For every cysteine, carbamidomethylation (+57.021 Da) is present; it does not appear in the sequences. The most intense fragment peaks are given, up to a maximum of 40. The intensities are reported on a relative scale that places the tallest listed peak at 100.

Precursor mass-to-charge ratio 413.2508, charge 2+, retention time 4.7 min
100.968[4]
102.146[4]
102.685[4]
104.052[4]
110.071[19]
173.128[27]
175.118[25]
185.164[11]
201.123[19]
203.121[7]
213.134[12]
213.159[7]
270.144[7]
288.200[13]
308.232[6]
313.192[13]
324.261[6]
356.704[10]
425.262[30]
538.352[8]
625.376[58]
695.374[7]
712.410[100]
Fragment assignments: 110.07 immonium H | 173.13 a2 | 175.12 y1 | 201.12 b2 | 270.14 b3-H2O | 288.20 y2 | 313.19 y5++ | 356.70 y6++ | 425.26 y3 | 625.38 y5 | 712.41 y6
Plausible peptides:
1. ISSIHIR: 65%
2. LSSIHLR: 30%
3. ISSLHLR: 5%
These differ only by I and L, which have the same mass.

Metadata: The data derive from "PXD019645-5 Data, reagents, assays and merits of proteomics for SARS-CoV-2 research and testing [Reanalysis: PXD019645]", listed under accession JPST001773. Digestion was done with trypsin. Mass spectrometer: Orbitrap Fusion Lumos.